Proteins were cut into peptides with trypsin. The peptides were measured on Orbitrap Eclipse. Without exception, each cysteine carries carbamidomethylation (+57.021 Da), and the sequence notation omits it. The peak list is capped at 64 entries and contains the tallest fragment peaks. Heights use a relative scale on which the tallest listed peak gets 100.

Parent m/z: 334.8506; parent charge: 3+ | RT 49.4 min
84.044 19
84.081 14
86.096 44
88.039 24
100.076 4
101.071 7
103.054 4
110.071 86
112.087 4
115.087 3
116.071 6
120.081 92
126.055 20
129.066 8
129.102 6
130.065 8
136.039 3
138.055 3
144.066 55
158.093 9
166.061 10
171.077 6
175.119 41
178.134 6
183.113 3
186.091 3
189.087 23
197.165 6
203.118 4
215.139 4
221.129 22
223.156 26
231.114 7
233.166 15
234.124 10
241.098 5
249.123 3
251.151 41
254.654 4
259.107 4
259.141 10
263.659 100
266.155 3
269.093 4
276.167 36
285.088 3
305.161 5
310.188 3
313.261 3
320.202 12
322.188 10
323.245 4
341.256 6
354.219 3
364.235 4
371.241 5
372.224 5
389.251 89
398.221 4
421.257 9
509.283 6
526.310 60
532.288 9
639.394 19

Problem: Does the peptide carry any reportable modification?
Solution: None.

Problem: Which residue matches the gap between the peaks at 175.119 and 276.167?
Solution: The observed gap, 101.048, agrees with the residue mass of threonine (T), 101.048.

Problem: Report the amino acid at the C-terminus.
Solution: Arginine (R).

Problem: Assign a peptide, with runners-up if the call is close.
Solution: DTFLHLTR
Confidence: 0.99
Competing matches: none in contention

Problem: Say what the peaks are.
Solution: 86.096 Imm-L/I | 88.039 a(1) | 110.071 Imm-H | 112.087 Imm-R-NH3 | 120.081 Imm-F | 158.093 y(1)-NH3 | 175.119 y(1) | 189.087 a(2) | 215.139 int. LT | 221.129 int. TF-CO | 223.156 int. LH-CO | 231.114 int. TF-H2O | 249.123 int. TF | 251.151 int. LH | 254.654 y(4)-H2O++ | 259.141 y(2)-NH3 | 263.659 y(4)++ | 276.167 y(2) | 320.202 y(5)++ | 364.235 int. LHL | 371.241 y(3)-H2O | 372.224 y(3)-NH3 | 389.251 y(3) | 398.221 int. FLH | 509.283 y(4)-NH3 | 526.310 y(4) | 639.394 y(5)

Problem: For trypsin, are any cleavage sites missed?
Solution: No, none.